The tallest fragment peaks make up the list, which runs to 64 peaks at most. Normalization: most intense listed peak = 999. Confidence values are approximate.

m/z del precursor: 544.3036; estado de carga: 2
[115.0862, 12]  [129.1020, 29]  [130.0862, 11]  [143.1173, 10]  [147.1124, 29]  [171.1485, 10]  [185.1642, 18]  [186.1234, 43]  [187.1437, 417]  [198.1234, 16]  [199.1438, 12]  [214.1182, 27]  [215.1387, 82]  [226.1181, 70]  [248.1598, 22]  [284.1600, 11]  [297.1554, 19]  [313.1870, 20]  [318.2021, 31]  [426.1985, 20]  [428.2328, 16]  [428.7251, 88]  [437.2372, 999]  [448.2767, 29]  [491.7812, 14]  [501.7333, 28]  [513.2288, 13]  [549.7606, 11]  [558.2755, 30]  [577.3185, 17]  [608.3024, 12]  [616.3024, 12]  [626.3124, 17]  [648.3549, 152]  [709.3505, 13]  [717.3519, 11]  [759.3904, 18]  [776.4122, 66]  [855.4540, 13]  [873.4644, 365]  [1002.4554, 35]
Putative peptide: TIPQAESLTK
Posterior probability: 99%
Calculated monoisotopic mass: 1086.5921 Da; Backbone bonds with an ion: 7 of 9; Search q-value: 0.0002; Source protein: Adenylate kinase (adk, A0A3E2V8J1); Protein's organism: Enterocloster citroniae; Observed mass: 1086.593 Da; Order not fixed by the main ion series: T1-I2, S7-L8
Matched peaks: {"129.10": "y1-18", "130.09": "y1-17", "147.11": "y1", "187.14": "a2", "198.12": "internal PQ-28", "215.14": "b2", "226.12": "internal PQ", "248.16": "y2", "297.16": "internal PQA", "426.20": "internal PQAE", "428.23": "y8-18(2+)", "428.73": "y8-17(2+)", "437.24": "y8(2+)", "448.28": "y4", "513.23": "internal PQAES", "577.32": "y5", "626.31": "internal PQAESL", "648.35": "y6", "709.35": "b7-18", "759.39": "y7-17", "776.41": "y7", "855.45": "y8-18", "873.46": "y8"}

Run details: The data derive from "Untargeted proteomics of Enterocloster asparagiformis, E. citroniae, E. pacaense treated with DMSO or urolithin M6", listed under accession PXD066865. Sample details: material: cell lysate; treatment: vehicle (DMSO); time: 4 h. The protease used was trypsin. Mass spectrometer used: Orbitrap Fusion.